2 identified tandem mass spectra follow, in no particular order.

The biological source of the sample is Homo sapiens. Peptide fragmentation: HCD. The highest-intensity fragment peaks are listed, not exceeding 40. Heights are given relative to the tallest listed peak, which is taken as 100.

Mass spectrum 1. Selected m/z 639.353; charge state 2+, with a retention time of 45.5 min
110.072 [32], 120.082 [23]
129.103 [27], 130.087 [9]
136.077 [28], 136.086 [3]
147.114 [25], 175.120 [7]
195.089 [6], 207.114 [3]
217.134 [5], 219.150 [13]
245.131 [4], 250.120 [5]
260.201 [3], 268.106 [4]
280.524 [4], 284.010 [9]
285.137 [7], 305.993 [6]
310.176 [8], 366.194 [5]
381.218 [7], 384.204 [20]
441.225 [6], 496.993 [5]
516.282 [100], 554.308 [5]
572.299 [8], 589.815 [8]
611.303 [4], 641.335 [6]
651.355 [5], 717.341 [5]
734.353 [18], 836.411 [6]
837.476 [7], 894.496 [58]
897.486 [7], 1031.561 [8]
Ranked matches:
  VFHGLLTEAYK [99%]
Measured neutral mass: 1276.691 Da; Residues whose order the peaks leave open: T7-E8
Matched peaks: y9++ at 516.282 | y8 at 894.496 | immonium H at 110.072 | immonium Y at 136.077 | y1-H2O at 129.103 | y1 at 147.114 | immonium F at 120.082 | b3 at 384.204 | a2 at 219.150 | y1-NH3 at 130.087 | y9 at 1031.561 | y2 at 310.176 | y10++ at 589.815 | y7 at 837.476 | y3 at 381.218 | b8 at 897.486 | internal-FH at 285.137 | internal-HG at 195.089 | b4 at 441.225 | b3-H2O at 366.194 | b5 at 554.308 | y5 at 611.303

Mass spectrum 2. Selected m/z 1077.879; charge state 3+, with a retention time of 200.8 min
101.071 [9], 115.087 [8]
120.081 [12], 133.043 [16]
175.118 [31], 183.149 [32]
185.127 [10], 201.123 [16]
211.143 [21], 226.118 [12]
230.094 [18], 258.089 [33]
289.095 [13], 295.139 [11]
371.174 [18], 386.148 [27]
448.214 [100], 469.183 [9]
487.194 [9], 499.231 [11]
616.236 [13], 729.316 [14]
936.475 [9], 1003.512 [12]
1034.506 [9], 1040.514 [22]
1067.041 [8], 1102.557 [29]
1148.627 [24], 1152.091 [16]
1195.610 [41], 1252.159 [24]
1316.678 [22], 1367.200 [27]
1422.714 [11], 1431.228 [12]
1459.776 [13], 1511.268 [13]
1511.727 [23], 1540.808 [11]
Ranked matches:
  LPC[+57.0215]QTELSVAQC[+57.0215]TQRPVDIVFLLDGSER [99%]
Measured neutral mass: 3230.615 Da; Residues whose order the peaks leave open: L1-P2, Q11-R15, P16-D18, I19-V20, F21-D24, G25-E27
Matched peaks: y4 at 448.214 | y21++ at 1195.610 | internal-PC[+57.0215] at 258.089 | a2 at 183.149 | y1 at 175.118 | y19++ at 1102.557 | y24++ at 1367.200 | internal-PC[+57.0215]Q at 386.148 | y10 at 1148.627 | y22++ at 1252.159 | y23++ at 1316.678 | b2 at 211.143 | b3 at 371.174 | internal-PC[+57.0215]-CO at 230.094 | internal-LS at 201.123 | y20++ at 1152.091 | immonium C(cam) at 133.043 | b6 at 729.316 | internal-C[+57.0215]Q at 289.095 | internal-PC[+57.0215]QTE at 616.236 | y13 at 1459.776 | immonium F at 120.081 | y25++ at 1431.228 | y25-NH3++ at 1422.714 | b4 at 499.231 | y8 at 936.475 | internal-PC[+57.0215]QT at 487.194 | immonium Q at 101.071 | y18++ at 1067.041